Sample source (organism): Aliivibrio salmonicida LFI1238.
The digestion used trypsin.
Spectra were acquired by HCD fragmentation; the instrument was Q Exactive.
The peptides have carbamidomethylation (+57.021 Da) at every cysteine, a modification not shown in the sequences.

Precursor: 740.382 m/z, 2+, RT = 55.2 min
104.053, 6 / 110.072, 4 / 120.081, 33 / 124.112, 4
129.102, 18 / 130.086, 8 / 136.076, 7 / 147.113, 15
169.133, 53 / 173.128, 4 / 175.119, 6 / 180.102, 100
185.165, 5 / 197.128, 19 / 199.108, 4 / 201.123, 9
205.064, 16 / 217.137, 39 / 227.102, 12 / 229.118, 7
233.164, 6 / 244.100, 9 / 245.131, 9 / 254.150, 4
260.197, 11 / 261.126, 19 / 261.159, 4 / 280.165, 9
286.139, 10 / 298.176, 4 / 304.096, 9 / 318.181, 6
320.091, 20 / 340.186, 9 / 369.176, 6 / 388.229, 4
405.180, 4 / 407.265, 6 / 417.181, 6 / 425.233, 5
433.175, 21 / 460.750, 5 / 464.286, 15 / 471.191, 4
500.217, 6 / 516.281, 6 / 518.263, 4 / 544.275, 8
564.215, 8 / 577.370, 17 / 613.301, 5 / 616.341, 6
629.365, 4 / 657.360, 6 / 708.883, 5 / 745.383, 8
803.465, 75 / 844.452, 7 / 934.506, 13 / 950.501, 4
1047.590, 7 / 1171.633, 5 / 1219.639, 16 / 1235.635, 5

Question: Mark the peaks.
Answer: 147.113 (y1 +K); 260.197 (y2 +L); 407.265 (y3 +F); 464.286 (y4 +G); 577.370 (y5 +L); 803.465 (y7 +PE); 934.506 (y8 +M); 1047.590 (y9 +L); 1219.639 (y11 +GD); 261.126 (b2 +IM(+15.99)); 433.175 (b4 +GD); 129.102 (y1-H2O); 130.086 (y1-NH3); 197.128 (b2-CH4SO); 254.150 (b3-CH4SO); 369.176 (b4-CH4SO); 613.301 (b6-CH4SO); 405.180 (a4); 286.139 (GDL internal); 318.181 (LGF internal); 320.091 (M(+15.99)GD internal); 340.186 (PEL internal); 417.181 (GDLM internal); 544.275 (PELGF internal); 657.360 (PELGFL internal); 104.053 (immonium M); 120.081 (immonium F)

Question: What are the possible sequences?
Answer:
#1 IM(+15.99)GDLMPELGFLK | very strong
Further peaks fit a co-eluting peptide: IFTEEGVSIPVTVVEVEVNR, 3+, precursor 739.40. Ions: 175.119 (y1); 261.159 (b2); 388.229 (y3); 616.341 (y5); 745.383 (y6); 844.452 (y7)